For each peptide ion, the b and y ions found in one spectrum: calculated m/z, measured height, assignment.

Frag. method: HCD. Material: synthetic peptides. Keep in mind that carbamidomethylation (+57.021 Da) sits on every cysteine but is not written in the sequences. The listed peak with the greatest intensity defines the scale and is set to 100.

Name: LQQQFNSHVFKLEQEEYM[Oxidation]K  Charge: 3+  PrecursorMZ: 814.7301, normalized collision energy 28
1. 147.113;12 <y1>
2. 242.150;100 <b2>
3. 294.148;11 <y2>
4. 370.208;10 <b3>
5. 457.212;10 <y3>
6. 735.896;8 <b12 2+>
7. 759.378;37 <b6>
8. 798.890;10 <y12 2+>
9. 842.406;12 <y13 2+>
10. 843.355;10 <y6>
11. 899.427;24 <y14 2+>
12. 972.398;13 <y7>
13. 972.962;47 <y15 2+>
14. 1036.991;25 <y16 2+>
15. 1085.482;8 <y8>
16. 1101.020;87 <y17 2+>
17. 1148.539;11 <b18 2+>

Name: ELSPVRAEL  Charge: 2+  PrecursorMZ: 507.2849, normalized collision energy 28
1. 132.102;18 <y1>
2. 243.134;28 <b2>
3. 261.145;1 <y2>
4. 330.166;5 <b3>
5. 332.182;1 <y3>
6. 341.698;1 <b6 2+>
7. 342.706;78 <y6 2+>
8. 377.216;7 <b7 2+>
9. 386.222;23 <y7 2+>
10. 441.738;1 <b8 2+>
11. 488.283;19 <y4>
12. 587.351;14 <y5>
13. 682.388;2 <b6>
14. 684.404;98 <y6>
15. 753.425;3 <b7>
16. 771.436;100 <y7>
17. 882.468;5 <b8>
18. 884.520;2 <y8>

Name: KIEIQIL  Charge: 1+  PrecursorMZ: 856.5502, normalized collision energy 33
1. 132.102;24 <y1>
2. 242.186;28 <b2>
3. 245.186;8 <y2>
4. 371.229;84 <b3>
5. 373.245;19 <y3>
6. 484.313;93 <b4>
7. 612.372;100 <b5>
8. 725.456;96 <b6>

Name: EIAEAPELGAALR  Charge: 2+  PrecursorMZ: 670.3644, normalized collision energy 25
1. 175.119;2 <y1>
2. 243.134;20 <b2>
3. 288.203;2 <y2>
4. 314.171;12 <b3>
5. 359.240;3 <y3>
6. 413.743;25 <y8 2+>
7. 430.277;2 <y4>
8. 443.214;15 <b4>
9. 449.261;12 <y9 2+>
10. 487.299;13 <y5>
11. 513.783;1 <y10 2+>
12. 514.251;16 <b5>
13. 549.301;5 <y11 2+>
14. 600.383;5 <y6>
15. 605.843;1 <y12 2+>
16. 611.304;1 <b6>
17. 729.425;3 <y7>
18. 740.346;1 <b7>
19. 826.478;100 <y8>
20. 853.430;1 <b8>
21. 897.515;28 <y9>
22. 910.452;1 <b9>
23. 981.489;1 <b10>
24. 1026.558;12 <y10>
25. 1052.526;1 <b11>
26. 1097.595;20 <y11>
27. 1165.610;1 <b12>

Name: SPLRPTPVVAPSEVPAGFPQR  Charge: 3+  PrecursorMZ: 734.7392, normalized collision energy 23
1. 175.119;1 <y1>
2. 185.092;2 <b2>
3. 298.176;1 <b3>
4. 375.219;1 <b7 2+>
5. 386.709;32 <y7 2+>
6. 400.230;7 <y3>
7. 424.753;5 <b8 2+>
8. 436.243;4 <y8 2+>
9. 454.277;1 <b4>
10. 474.287;19 <b9 2+>
11. 509.806;28 <b10 2+>
12. 547.299;2 <y4>
13. 558.332;5 <b11 2+>
14. 592.807;40 <y11 2+>
15. 601.848;2 <b12 2+>
16. 604.320;6 <y5>
17. 628.325;10 <y12 2+>
18. 652.378;3 <b6>
19. 666.370;25 <b13 2+>
20. 675.357;4 <y6>
21. 677.859;1 <y13 2+>
22. 715.904;31 <b14 2+>
23. 764.430;1 <b15 2+>
24. 772.410;100 <y7>
25. 848.499;11 <b8>
26. 871.478;8 <y8>
27. 901.994;3 <b18 2+>
28. 947.567;16 <b9>
29. 1000.521;4 <y9>
30. 1018.604;47 <b10>
31. 1087.553;4 <y10>
32. 1184.606;25 <y11>
33. 1255.643;3 <y12>
34. 1331.732;4 <b13>
35. 1430.800;10 <b14>

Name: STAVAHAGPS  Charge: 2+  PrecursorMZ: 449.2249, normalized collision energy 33
1. 106.050;8 <y1>
2. 189.087;77 <b2>
3. 203.103;44 <y2>
4. 260.124;25 <y3>
5. 319.666;3 <y7 2+>
6. 331.161;15 <y4>
7. 348.177;1 <b8 2+>
8. 355.185;3 <y8 2+>
9. 359.193;4 <b4>
10. 396.704;2 <b9 2+>
11. 405.709;2 <y9 2+>
12. 430.230;1 <b5>
13. 468.220;49 <y5>
14. 539.257;73 <y6>
15. 567.289;3 <b6>
16. 638.326;65 <y7>
17. 695.347;9 <b8>
18. 709.363;100 <y8>
19. 792.400;1 <b9>
20. 810.410;3 <y9>